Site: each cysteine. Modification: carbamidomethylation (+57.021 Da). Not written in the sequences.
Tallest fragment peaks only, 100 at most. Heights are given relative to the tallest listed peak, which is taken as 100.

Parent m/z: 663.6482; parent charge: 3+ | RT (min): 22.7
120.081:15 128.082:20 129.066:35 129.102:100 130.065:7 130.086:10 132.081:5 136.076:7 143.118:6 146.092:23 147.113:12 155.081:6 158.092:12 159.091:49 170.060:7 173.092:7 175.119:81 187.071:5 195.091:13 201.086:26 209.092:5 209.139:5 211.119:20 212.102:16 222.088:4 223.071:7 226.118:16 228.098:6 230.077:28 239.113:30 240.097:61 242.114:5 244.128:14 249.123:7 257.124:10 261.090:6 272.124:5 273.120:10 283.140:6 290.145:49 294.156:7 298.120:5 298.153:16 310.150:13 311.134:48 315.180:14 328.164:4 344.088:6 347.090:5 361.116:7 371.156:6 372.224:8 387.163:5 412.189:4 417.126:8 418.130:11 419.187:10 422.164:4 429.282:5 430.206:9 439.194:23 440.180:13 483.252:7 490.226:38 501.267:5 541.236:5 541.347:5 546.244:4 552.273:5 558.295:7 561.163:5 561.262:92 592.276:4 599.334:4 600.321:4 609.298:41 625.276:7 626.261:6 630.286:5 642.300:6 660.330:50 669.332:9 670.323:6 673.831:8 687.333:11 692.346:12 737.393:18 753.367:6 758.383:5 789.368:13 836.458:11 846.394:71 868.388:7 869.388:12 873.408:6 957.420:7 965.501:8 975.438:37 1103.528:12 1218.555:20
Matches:
1) QQAEWKDKEGEVAAEDR | 0.99
PTMs: none
Formula: C83H129N25O32
Mass error: -0.4 ppm
Cleavages seen: 14 of 16
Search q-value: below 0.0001
Measured neutral mass: 1987.923 Da
Matched peaks: 175.119 y1 | 290.145 y2 | 419.187 y3 | 490.226 y4 | 561.262 y5 | 660.330 y6 | 789.368 y7 | 846.394 y8 | 975.438 y9 | 1103.528 y10 | 552.273 y10++ | 1218.555 y11 | 673.831 y12++ | 257.124 b2 | 328.164 b3 | 158.092 y1-NH3 | 273.120 y2-NH3 | 957.420 y9-H2O | 239.113 b2-H2O | 240.097 b2-NH3 | 310.150 b3-H2O | 311.134 b3-NH3 | 439.194 b4-H2O | 440.180 b4-NH3 | 625.276 b5-H2O | 626.261 b5-NH3 | 753.367 b6-H2O | 868.388 b7-H2O | 592.276 b10-NH3++ | 173.092 int(AE-CO) | 187.071 int(EG) | 201.086 int(AE) | 244.128 int(KD) | 272.124 int(AAE) | 315.180 int(WK) | 372.224 int(KDK) | 387.163 int(AEW) | 430.206 int(WKD) | 501.267 int(KDKE) | 159.091 imm. W

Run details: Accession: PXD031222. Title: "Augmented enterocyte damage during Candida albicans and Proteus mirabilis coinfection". Species listed for the study: Candida albicans and Proteus mirabilis HI4320. Recorded for this sample: strain: HI4320; medium: KBM cell culture medium; treatment: none (unconditioned medium); time: 5 h. Proteins were cut into peptides with trypsin. Source instrument: Q Exactive HF.